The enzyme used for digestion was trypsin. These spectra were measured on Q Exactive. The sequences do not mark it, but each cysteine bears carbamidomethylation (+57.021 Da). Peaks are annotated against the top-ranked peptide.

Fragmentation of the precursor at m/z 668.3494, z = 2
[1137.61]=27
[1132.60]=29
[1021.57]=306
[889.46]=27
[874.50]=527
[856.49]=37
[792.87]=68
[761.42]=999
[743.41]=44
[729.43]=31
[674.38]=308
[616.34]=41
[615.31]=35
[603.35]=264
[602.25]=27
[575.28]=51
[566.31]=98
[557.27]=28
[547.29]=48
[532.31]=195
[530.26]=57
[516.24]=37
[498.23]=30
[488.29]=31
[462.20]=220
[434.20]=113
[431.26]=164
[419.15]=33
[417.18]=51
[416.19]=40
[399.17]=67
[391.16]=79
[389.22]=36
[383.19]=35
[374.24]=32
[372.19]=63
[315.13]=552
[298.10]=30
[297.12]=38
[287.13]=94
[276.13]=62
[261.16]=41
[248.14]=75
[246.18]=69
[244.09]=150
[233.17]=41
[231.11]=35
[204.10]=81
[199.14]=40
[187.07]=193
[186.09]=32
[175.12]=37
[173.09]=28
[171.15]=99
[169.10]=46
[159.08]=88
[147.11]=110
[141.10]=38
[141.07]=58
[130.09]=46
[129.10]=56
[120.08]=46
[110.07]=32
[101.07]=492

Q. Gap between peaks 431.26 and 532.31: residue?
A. The separation is 101.05, consistent with threonine (T) at residue mass 101.05.

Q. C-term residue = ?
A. Lysine [K].

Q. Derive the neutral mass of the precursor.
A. That works out to 1334.684 Da: (m/z − 1.00728) × 2.

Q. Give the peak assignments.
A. 147.11 (y1), 246.18 (y2), 374.24 (y3), 431.26 (y4), 532.31 (y5), 603.35 (y6), 674.38 (y7), 761.42 (y8), 874.50 (y9), 1021.57 (y10), 187.07 (b2), 315.13 (b3), 462.20 (b4), 575.28 (b5), 129.10 (y1-H2O), 130.09 (y1-NH3), 743.41 (y8-H2O), 856.49 (y9-H2O), 1132.60 (y11-NH3), 566.31 (y11-H2O^2), 297.12 (b3-H2O), 298.10 (b3-NH3), 557.27 (b5-H2O), 159.08 (a2), 287.13 (a3), 434.20 (a4), 547.29 (a5), 173.09 (internal AT), 186.09 (internal GQ), 233.17 (internal FL-CO), 244.09 (internal DQ), 248.14 (internal QF-CO), 261.16 (internal FL), 276.13 (internal QF), 389.22 (internal QFL), 391.16 (internal DQF), 101.07 (Imm-Q), 120.08 (Imm-F)

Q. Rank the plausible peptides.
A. ADQFLSAATGQVK
Confidence: near certain

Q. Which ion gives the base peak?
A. The peak at m/z 761.42 belongs to y8, i.e. the last 8 residues (SAATGQVK), charge 1+.

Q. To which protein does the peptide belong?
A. Ancillary SecYEG translocon subunit (GPY51_03070, A0A6L9JME0), residues 107 to 119.

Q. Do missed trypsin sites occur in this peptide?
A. Zero missed sites.